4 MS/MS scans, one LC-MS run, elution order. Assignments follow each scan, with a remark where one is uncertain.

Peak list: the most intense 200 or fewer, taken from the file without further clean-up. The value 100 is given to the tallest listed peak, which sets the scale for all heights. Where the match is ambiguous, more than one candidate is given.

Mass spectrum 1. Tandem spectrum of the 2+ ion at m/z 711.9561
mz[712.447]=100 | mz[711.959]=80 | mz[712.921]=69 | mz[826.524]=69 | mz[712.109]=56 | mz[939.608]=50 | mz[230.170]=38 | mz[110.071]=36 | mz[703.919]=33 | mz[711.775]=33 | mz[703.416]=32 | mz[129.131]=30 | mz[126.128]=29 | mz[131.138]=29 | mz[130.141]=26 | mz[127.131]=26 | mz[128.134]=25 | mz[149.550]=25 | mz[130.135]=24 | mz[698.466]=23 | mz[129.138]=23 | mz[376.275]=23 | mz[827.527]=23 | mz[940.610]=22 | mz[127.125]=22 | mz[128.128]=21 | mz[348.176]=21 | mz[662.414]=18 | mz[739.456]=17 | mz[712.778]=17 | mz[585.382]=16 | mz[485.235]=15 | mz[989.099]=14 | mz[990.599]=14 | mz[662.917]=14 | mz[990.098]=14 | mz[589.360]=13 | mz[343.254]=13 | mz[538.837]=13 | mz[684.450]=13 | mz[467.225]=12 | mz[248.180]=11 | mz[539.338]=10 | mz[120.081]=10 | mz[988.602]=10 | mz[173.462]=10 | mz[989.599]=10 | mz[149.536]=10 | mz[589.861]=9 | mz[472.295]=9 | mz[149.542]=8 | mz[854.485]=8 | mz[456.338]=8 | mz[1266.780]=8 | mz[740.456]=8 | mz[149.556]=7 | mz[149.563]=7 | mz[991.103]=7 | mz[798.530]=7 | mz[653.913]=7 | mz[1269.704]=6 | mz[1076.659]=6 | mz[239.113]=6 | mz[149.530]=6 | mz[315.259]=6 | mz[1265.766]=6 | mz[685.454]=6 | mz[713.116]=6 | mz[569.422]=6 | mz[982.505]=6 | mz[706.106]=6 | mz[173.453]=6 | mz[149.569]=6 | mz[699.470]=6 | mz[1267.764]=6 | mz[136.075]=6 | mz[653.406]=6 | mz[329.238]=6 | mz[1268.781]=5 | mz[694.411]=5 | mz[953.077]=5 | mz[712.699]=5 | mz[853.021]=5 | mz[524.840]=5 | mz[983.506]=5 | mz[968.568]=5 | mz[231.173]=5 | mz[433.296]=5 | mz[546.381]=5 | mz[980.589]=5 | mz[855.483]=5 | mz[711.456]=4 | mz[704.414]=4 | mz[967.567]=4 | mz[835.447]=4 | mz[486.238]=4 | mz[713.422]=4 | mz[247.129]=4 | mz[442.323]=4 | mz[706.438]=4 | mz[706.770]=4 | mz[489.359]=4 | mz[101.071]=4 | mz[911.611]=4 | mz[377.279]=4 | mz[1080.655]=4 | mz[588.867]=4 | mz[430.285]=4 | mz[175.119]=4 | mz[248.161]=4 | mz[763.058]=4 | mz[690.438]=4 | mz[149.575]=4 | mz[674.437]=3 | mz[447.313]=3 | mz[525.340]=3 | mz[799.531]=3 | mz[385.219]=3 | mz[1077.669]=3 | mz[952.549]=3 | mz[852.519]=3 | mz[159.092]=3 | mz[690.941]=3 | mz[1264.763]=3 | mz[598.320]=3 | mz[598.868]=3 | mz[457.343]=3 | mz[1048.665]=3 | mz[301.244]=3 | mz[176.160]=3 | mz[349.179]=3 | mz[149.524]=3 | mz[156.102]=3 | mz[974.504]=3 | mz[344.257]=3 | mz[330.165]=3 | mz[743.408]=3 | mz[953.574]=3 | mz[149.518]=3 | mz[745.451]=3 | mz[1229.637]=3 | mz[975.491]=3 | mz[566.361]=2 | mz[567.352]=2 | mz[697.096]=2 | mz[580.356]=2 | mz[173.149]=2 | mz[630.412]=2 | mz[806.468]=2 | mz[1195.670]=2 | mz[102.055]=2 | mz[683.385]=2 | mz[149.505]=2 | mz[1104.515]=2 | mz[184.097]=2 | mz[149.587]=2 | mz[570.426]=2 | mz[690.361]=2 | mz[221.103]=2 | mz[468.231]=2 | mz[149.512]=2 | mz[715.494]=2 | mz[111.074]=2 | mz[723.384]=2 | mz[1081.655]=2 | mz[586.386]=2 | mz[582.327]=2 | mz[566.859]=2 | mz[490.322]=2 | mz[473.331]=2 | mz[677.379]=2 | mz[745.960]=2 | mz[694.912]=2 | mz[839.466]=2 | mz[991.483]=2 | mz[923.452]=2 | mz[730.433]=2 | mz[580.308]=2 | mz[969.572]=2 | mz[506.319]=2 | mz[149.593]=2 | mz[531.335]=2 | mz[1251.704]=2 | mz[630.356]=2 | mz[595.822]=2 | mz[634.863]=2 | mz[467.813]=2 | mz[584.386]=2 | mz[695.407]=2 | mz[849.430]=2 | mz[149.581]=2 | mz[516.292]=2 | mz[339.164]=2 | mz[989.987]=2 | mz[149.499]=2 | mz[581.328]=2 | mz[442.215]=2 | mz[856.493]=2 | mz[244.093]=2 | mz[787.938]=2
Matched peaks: reporter ion 126.13, reporter ion 127.13, reporter ion 127.13, reporter ion 128.13, reporter ion 128.13, reporter ion 129.13, reporter ion 129.14, reporter ion 130.14, reporter ion 130.14, reporter ion 131.14, Imm-Y 136.08, tag ion 230.17, tag ion isotope 231.17, a1+ 315.26, b1+ 343.25, b1+ isotope 344.26, y1+ 376.28, y1+ isotope 377.28, b2+ 456.34, b2+ isotope 457.34, b3+ 569.42, b3+ isotope 570.43, b4+ 684.45, b4+ isotope 685.45, y4+ 739.46, y4+ isotope 740.46, y5+ 854.49, y5+ isotope 855.48, y5+ 2nd isotope 856.49, y6+ 967.57, y6+ isotope 968.57, y6+ 2nd isotope 969.57, y7+ 1080.66, y7+ isotope 1081.66
Interpretation: [+229.1629]-ILIDSIYK[+229.1629] (possible, 50%) or [+229.1629]-LIIN[+0.9840]SLYK[+229.1629] (unlikely, 10%)
Different peptides fit this precursor.

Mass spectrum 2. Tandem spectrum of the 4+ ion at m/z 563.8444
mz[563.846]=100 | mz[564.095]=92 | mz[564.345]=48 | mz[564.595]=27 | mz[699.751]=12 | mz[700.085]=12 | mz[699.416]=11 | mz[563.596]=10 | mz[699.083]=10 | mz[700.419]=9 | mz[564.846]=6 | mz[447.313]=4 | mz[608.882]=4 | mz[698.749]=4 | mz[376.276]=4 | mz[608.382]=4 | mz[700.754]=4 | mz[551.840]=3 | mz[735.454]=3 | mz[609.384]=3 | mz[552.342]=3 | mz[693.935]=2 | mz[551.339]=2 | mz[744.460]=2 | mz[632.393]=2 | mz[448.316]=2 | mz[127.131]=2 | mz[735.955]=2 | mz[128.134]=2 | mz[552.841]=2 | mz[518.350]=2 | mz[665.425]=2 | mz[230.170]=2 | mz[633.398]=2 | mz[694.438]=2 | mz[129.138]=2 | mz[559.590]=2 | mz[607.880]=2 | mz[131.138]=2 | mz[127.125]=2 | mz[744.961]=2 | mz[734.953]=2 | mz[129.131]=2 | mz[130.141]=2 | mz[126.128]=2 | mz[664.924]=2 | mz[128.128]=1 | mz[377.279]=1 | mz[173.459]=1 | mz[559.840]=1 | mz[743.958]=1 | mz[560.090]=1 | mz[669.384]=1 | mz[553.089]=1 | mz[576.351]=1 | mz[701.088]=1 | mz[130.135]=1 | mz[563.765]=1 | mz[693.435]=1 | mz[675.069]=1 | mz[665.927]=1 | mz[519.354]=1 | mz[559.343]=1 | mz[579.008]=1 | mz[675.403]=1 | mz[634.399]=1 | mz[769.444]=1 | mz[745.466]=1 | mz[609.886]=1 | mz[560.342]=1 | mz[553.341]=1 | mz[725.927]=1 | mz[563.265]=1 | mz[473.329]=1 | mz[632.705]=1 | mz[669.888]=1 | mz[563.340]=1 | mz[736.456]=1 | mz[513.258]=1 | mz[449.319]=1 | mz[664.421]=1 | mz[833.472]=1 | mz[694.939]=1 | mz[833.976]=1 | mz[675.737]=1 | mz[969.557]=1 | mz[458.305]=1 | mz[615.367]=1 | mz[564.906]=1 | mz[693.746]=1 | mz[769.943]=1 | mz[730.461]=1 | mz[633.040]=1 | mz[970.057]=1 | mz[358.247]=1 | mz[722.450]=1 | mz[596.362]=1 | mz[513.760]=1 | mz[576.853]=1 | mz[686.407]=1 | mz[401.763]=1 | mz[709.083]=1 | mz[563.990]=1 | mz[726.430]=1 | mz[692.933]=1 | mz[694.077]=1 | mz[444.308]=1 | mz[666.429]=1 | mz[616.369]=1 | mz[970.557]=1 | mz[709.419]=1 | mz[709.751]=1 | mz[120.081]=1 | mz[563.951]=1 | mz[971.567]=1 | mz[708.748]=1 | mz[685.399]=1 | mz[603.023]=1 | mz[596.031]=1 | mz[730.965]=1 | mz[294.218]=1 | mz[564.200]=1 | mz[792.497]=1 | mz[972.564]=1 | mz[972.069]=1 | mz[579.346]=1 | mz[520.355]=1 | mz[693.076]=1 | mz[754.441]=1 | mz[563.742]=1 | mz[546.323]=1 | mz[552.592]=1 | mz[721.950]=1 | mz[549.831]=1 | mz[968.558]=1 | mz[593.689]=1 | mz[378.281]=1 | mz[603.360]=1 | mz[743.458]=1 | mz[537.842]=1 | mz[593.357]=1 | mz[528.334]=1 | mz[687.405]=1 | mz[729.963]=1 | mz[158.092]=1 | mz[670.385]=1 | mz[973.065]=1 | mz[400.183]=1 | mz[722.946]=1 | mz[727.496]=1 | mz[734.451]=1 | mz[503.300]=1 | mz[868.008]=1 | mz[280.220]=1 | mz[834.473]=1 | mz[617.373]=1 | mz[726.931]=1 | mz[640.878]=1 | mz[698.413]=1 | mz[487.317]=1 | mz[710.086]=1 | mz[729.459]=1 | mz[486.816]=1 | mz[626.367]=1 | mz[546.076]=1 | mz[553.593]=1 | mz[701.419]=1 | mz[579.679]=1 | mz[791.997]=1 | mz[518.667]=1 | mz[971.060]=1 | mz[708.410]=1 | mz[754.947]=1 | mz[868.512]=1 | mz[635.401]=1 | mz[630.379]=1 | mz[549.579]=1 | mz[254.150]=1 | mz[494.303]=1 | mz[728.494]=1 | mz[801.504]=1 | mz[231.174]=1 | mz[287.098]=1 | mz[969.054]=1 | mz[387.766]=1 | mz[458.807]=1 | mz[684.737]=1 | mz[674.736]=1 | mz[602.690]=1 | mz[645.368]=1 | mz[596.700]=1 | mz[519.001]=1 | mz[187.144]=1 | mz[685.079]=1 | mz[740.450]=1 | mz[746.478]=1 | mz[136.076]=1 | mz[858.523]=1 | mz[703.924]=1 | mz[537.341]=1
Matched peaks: nothing assigned
Interpretation: no peptide assigned

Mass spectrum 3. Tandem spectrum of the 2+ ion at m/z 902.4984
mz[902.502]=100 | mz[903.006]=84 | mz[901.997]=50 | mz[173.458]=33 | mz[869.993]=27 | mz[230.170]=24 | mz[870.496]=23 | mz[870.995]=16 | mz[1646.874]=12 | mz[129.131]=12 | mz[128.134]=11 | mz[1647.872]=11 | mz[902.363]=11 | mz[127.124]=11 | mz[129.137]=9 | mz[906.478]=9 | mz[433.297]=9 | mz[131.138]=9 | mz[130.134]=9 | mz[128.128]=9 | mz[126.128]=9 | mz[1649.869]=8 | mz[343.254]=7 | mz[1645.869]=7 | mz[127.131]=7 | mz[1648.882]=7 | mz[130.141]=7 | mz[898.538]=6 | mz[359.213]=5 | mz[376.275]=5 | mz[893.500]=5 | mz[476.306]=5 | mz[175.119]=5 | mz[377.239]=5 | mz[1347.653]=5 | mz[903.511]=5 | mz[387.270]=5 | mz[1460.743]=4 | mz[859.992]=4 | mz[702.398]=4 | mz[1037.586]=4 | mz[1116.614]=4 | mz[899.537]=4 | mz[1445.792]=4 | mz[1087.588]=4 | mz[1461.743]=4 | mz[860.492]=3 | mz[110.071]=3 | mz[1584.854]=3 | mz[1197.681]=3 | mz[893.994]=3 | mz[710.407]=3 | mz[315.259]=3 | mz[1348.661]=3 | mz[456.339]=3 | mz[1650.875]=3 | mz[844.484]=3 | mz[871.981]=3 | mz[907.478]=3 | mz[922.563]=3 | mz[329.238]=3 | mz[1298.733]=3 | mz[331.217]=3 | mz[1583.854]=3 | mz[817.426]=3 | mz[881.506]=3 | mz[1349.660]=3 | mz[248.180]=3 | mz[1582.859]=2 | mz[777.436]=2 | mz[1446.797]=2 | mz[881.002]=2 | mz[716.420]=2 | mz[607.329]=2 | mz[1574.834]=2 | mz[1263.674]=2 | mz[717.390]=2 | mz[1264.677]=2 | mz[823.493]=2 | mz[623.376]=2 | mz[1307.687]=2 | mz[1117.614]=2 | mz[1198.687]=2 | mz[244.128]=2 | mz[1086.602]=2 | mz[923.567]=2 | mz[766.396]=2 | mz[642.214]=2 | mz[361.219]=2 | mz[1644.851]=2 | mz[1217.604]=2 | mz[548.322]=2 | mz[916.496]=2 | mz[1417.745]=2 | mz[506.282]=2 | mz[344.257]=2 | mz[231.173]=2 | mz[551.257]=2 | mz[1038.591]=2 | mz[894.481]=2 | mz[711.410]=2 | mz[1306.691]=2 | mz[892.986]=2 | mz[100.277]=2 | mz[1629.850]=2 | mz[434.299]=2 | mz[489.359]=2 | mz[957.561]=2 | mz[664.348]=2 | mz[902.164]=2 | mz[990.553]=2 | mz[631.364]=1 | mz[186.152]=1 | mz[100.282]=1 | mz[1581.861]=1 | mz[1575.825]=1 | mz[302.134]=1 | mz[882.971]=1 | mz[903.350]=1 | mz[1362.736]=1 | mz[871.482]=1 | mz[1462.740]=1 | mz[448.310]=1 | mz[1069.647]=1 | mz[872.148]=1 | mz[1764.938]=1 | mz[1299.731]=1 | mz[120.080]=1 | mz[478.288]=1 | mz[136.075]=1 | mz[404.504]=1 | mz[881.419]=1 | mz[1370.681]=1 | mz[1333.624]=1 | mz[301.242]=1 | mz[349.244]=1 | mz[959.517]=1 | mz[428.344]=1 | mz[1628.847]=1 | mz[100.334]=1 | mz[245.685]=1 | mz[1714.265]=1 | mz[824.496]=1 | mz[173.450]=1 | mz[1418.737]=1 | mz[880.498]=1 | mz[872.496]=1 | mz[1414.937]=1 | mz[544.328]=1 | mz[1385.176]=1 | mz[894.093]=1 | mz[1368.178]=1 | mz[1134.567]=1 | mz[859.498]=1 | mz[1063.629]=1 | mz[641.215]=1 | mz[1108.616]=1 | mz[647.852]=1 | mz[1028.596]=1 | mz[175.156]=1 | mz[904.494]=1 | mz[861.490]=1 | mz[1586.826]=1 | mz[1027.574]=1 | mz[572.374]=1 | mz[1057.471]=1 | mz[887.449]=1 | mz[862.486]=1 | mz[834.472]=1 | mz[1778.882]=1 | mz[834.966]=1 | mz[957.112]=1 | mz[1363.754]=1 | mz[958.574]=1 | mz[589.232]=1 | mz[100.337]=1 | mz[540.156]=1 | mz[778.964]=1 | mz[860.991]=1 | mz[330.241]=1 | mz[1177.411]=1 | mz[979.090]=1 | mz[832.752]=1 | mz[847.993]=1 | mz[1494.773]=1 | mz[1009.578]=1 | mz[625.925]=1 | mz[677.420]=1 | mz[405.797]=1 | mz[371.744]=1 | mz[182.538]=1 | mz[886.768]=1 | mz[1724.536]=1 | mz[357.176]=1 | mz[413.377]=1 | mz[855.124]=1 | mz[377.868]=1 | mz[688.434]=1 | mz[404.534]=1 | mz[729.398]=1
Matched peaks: reporter ion 126.13, reporter ion 127.12, reporter ion 127.13, reporter ion 128.13, reporter ion 128.13, reporter ion 129.13, reporter ion 129.14, reporter ion 130.13, reporter ion 130.14, reporter ion 131.14, y1+ 175.12, tag ion 230.17, tag ion isotope 231.17, a1+ 315.26, b1+ 343.25, b1+ isotope 344.26, y3+ 361.22, a2+ 428.34, b2+ 456.34, b4+ 716.42, y6+ 717.39, b5+ 844.48, precursor-H2O++ 892.99, precursor++ 902.00, precursor++ isotope 902.50, precursor++ 2nd isotope 903.01, precursor++ 3rd isotope 903.51, b6+ 957.56, y8+ 959.52, b7+ 1086.60, y9+ 1087.59, y11+ 1347.65, y11+ isotope 1348.66, y11+ 2nd isotope 1349.66, y12+ 1460.74, y12+ isotope 1461.74, y12+ 2nd isotope 1462.74
Interpretation: [+229.1629]-IIMEQIENLEVSR picked at isotope +1 (confident, 99%)
Protein match: Tripartite motif-containing protein 42 (TRIM42, Q8IWZ5) | Position in protein: 393-405 | Species: Homo sapiens | Order not shown by the fragments: M3-E4, N8-E10, V11-S12

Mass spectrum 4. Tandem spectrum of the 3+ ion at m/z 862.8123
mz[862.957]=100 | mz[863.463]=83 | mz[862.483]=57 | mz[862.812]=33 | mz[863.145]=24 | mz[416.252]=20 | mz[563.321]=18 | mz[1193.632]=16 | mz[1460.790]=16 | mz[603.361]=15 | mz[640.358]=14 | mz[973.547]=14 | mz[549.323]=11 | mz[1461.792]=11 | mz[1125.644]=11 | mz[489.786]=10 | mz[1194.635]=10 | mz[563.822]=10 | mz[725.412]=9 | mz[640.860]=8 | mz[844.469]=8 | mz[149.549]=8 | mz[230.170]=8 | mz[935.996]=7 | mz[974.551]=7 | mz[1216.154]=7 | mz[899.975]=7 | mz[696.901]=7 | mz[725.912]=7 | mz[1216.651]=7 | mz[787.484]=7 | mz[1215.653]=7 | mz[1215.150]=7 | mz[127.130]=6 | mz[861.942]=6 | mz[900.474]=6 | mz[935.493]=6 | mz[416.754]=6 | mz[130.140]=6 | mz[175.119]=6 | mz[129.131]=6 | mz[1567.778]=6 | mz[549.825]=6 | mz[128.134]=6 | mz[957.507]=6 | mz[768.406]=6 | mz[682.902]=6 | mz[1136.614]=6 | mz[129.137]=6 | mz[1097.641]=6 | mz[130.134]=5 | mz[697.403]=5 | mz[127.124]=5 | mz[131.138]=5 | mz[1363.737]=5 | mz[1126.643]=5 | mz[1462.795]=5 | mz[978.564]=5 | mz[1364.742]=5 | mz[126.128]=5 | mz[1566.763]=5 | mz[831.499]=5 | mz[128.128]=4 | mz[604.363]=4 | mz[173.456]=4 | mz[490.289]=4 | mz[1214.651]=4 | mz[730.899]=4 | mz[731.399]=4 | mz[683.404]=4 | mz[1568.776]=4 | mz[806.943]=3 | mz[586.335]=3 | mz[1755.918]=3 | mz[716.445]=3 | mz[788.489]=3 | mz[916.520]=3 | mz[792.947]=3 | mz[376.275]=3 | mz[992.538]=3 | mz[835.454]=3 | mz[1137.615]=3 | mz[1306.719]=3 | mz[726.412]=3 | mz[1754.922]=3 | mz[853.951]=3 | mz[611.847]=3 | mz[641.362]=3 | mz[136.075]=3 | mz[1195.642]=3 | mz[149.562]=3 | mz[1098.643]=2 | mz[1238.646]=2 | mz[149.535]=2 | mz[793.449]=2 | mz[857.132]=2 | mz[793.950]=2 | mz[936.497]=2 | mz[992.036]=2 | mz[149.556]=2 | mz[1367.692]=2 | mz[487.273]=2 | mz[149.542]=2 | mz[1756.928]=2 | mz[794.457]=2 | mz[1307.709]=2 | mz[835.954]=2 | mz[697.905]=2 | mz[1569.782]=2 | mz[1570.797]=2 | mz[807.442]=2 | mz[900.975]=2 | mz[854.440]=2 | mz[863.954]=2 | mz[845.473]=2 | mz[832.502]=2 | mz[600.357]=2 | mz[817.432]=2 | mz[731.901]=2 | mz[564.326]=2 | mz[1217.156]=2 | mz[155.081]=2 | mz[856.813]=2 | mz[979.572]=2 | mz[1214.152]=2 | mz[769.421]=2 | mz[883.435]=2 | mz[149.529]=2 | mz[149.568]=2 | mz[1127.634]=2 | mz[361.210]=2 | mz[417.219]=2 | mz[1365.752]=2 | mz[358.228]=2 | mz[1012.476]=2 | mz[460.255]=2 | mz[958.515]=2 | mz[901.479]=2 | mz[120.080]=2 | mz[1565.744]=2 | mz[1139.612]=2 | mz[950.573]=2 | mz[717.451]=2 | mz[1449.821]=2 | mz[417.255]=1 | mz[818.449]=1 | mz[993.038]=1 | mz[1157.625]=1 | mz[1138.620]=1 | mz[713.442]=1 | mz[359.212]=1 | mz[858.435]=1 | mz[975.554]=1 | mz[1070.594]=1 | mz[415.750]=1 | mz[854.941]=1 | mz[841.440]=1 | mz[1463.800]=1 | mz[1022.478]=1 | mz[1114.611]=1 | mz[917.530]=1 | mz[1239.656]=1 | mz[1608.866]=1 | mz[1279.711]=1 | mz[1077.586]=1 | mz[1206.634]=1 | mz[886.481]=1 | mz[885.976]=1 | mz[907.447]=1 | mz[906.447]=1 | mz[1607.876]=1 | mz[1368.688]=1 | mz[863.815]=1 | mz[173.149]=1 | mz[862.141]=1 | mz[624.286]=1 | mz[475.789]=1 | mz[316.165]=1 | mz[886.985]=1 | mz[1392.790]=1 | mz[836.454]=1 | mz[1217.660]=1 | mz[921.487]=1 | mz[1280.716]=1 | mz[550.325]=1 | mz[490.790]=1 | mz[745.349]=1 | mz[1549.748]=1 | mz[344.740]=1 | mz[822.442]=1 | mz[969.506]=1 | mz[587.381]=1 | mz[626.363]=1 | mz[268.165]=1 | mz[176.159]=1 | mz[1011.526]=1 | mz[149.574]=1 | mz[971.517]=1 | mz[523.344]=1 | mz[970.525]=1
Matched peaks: Imm-F 120.08, reporter ion 126.13, reporter ion 127.12, reporter ion 127.13, reporter ion 128.13, reporter ion 128.13, reporter ion 129.13, reporter ion 129.14, reporter ion 130.13, reporter ion 130.14, reporter ion 131.14, Imm-Y 136.08, int(PG) 155.08, y1+ 175.12, tag ion 230.17, int(PGL) 268.17, int(PAF) 316.17, b1+ 359.21, b3++ 416.25, b3++ isotope 416.75, b3++ 2nd isotope 417.26, y9++ 487.27, b4++ 489.79, b4++ isotope 490.29, b4++ 2nd isotope 490.79, b5++ 563.32, b5++ isotope 563.82, b5++ 2nd isotope 564.33, y5-NH3+ 586.34, y5+ 603.36, y5+ isotope 604.36, b6++ 611.85, b7++ 640.36, b7++ isotope 640.86, b7++ 2nd isotope 641.36, b8++ 696.90, b8++ isotope 697.40, b8++ 2nd isotope 697.91, y6+ 716.45, y6+ isotope 717.45, b9++ 725.41, b9++ isotope 725.91, b9++ 2nd isotope 726.41, y14++ 730.90, y14++ isotope 731.40, y14++ 2nd isotope 731.90, y7+ 787.48, y7+ isotope 788.49, b10++ 806.94, b10++ isotope 807.44, b3+ 831.50, b3+ isotope 832.50, b11++ 835.45, b11++ isotope 835.95, b11++ 2nd isotope 836.45, precursor+++ 862.48, precursor+++ isotope 862.81, precursor+++ 2nd isotope 863.15, b12++ 899.98, b12++ isotope 900.47, b12++ 2nd isotope 900.98, b12++ 3rd isotope 901.48, y8+ 916.52, y8+ isotope 917.53, b13++ 935.49, b13++ isotope 936.00, b13++ 2nd isotope 936.50, a4+ 950.57, y9+ 973.55, y9+ isotope 974.55, y9+ 2nd isotope 975.55, b4+ 978.56, b4+ isotope 979.57, b14++ 992.04, b14++ isotope 992.54, b14++ 2nd isotope 993.04, a5+ 1097.64, a5+ isotope 1098.64, b5+ 1125.64, b5+ isotope 1126.64, y10+ 1136.61, y10+ isotope 1137.62, y10+ 2nd isotope 1138.62, y11+ 1193.63, y11+ isotope 1194.64, y11+ 2nd isotope 1195.64, b7+ 1279.71, b7+ isotope 1280.72, y12+ 1306.72, y13+ 1363.74, y13+ isotope 1364.74, y13+ 2nd isotope 1365.75, b8+ 1392.79, b9+ 1449.82, y14+ 1460.79, y14+ isotope 1461.79, y14+ 2nd isotope 1462.80, y14+ 3rd isotope 1463.80, y16+ 1754.92, y16+ isotope 1755.92, y16+ 2nd isotope 1756.93
Interpretation: [+229.1629]-EK[+229.1629]DFFPGLGYGEAIPAFLR picked at isotope +1 (confident, 99%)
Protein match: Translin-associated factor X-interacting protein 1 (TSNAXIP1, Q2TAA8) | Position in protein: 364-382 | Species: Homo sapiens | Order not shown by the fragments: K2-D3, P15-L18

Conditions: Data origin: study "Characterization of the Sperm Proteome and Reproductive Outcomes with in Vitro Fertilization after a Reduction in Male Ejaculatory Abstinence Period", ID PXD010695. The sample under study is from Homo sapiens. The proteins had been digested by trypsin. Data were collected with HCD fragmentation on Orbitrap Fusion.